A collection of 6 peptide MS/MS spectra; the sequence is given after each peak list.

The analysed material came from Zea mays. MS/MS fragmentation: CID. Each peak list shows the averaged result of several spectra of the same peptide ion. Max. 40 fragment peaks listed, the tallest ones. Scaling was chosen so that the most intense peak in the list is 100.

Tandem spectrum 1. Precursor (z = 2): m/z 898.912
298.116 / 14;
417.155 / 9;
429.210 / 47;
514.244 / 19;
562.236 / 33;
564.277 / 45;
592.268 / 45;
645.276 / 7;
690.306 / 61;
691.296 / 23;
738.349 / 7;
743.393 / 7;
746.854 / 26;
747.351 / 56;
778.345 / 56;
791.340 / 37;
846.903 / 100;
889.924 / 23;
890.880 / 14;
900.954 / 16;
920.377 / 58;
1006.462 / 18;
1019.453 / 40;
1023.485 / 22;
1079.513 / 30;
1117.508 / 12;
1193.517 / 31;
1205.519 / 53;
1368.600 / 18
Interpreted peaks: 298.12 b3-H2O, 429.21 b4, 562.24 y6, 564.28 a5, 592.27 b5, 690.31 y7, 778.35 b6, 791.34 y8, 920.38 y9, 1006.46 b8, 1019.45 y10, 1205.52 y11, 1368.60 y12
Suggested sequence: PSMLYWVETQDGGDAK
Probability: 0.90
Share of listed intensity explained: 57%
Residues the ladder does not order: P1-L4, D11-K16

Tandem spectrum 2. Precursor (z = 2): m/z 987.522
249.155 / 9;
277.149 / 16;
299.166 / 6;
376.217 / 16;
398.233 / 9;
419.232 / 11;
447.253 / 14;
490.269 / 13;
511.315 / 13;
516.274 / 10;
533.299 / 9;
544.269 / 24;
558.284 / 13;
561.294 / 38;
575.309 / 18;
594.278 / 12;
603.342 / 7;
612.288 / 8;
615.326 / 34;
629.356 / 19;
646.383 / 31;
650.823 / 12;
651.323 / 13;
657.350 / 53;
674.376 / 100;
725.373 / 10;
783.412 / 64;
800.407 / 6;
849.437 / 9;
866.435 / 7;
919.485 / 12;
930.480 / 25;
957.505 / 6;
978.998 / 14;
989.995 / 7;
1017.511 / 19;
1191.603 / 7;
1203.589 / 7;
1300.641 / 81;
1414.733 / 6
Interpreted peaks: 249.16 a2, 277.15 b2, 299.17 internal ANL, 376.22 b3, 398.23 internal VANL, 447.25 b4, 533.30 a5, 544.27 b5-NH3, 561.29 b5, 615.33 y5, 646.38 a6, 650.82 y11(2+), 651.32 y11(2+) isotope, 657.35 b6-NH3, 674.38 b6, 783.41 y7, 849.44 y15(2+), 930.48 y8, 957.51 b8, 979.00 prec-NH3(2+), 1017.51 y9, 1191.60 b10, 1203.59 y10, 1300.64 y11
Suggested sequence: LYVANLPWSFPAPEIEK
Probability: 0.99
Share of listed intensity explained: 78%
Residues the ladder does not order: L1-Y2, P11-A12, P13-K17

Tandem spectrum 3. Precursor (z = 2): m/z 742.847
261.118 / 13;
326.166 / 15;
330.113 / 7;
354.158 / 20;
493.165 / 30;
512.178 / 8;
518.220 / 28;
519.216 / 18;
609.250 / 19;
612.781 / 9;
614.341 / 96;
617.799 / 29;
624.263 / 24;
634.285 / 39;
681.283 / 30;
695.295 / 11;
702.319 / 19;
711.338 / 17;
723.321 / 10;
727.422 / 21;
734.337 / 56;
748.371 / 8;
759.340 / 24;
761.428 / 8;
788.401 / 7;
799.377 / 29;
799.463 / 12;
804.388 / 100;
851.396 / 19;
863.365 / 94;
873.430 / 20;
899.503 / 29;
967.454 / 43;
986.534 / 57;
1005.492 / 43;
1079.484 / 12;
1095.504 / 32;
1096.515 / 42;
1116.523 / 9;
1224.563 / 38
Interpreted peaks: 261.12 b2, 326.17 b3-CH4SO, 518.22 b4, 519.22 b4 isotope, 612.78 y10(2+), 634.29 y5, 681.28 b5, 734.34 prec-NH3(2+), 804.39 y7, 851.40 b7, 967.45 y8, 1095.50 y9, 1096.52 y9 isotope, 1224.56 y10
Suggested sequence: M[Oxidation]LEQYGIC[Carbamidomethyl]EVAR
Probability: 0.90
Share of listed intensity explained: 42%
Residues the ladder does not order: M1-L2, G6-I7, C8-R12

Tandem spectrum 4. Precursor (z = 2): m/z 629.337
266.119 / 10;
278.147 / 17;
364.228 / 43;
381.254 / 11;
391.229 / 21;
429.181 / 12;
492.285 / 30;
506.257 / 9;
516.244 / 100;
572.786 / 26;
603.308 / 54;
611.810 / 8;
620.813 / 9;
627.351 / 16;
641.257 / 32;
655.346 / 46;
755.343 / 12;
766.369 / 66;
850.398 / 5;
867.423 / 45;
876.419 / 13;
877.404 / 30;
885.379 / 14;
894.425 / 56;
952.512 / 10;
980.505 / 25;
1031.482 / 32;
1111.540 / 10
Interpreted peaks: 266.12 internal HQ, 278.15 y2, 364.23 b3, 391.23 y3, 429.18 internal HQY, 492.29 b4, 506.26 y4, 516.24 y8(2+), 572.79 y9(2+), 603.31 y5, 620.81 prec-NH3(2+), 627.35 a5, 655.35 b5, 766.37 y6, 850.40 b7-NH3, 867.42 b7, 876.42 y7-H2O, 877.40 y7-NH3, 894.43 y7, 952.51 a8, 980.51 b8, 1031.48 y8, 1111.54 b9
Suggested sequence: LLHQYPDIMK
Probability: 0.99
Share of listed intensity explained: 90%
Residues the ladder does not order: none

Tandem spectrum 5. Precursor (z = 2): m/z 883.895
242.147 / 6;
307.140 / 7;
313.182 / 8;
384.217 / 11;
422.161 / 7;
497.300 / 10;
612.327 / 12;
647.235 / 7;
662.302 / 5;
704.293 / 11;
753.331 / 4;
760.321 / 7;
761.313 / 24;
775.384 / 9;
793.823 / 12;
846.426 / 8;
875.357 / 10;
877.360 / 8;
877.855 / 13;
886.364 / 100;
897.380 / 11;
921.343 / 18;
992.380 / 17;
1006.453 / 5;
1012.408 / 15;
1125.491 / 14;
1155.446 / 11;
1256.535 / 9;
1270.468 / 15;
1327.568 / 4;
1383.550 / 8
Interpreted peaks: 242.15 b2, 307.14 y2, 313.18 b3, 384.22 b4, 422.16 y3, 497.30 b5, 612.33 b6, 704.29 y7, 761.31 y8, 775.38 b7, 846.43 b8, 921.34 y9, 992.38 y10, 1006.45 b9, 1155.45 y11, 1270.47 y12, 1383.55 y13
Suggested sequence: LQAALDYAC[Carbamidomethyl]GPGGADC[Carbamidomethyl]K
Probability: 0.99
Share of listed intensity explained: 46%
Residues the ladder does not order: L1-Q2, P11-A14, C16-K17

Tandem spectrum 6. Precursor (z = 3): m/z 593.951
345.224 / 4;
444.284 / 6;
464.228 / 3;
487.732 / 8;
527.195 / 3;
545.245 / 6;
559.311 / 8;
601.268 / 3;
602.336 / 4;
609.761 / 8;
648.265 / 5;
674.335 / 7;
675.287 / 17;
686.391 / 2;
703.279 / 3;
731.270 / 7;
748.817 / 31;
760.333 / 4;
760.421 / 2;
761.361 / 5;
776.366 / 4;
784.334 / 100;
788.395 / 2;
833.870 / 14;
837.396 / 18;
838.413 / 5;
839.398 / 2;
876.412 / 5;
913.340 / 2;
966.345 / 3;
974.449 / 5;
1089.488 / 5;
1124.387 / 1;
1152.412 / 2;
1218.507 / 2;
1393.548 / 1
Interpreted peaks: 345.22 y3, 444.28 y4, 487.73 y8(2+), 545.25 y9(2+), 559.31 y5, 609.76 y10(2+), 674.34 y6, 675.29 y11(2+), 748.82 y12(2+), 784.33 y13(2+), 833.87 y14(2+), 837.40 y7, 838.41 y7 isotope, 974.45 y8, 1089.49 y9, 1218.51 y10
Suggested sequence: LVAFMEDHYDDVVAR
Probability: 0.99
Share of listed intensity explained: 79%
Residues the ladder does not order: V13-R15